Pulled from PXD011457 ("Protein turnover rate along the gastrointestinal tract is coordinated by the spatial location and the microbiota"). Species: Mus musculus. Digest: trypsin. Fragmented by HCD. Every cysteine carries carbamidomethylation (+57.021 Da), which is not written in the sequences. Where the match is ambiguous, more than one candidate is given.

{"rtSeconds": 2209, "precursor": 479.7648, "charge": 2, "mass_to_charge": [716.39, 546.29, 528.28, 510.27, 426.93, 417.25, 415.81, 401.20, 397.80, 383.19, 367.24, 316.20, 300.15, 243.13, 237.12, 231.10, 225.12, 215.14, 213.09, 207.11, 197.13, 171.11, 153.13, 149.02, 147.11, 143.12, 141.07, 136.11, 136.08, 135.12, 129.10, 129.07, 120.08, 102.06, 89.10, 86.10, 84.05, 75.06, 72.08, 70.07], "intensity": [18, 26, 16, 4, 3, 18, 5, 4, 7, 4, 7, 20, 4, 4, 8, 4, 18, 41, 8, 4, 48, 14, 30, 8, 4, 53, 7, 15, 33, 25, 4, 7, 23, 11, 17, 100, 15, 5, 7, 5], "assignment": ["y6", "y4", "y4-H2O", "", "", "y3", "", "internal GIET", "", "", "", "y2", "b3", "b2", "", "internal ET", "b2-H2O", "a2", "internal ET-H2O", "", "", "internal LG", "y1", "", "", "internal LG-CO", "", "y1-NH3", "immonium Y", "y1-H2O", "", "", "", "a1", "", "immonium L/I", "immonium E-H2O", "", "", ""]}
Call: ELGIETYK(+6) (80%); ELGLETYK(+6) (15%)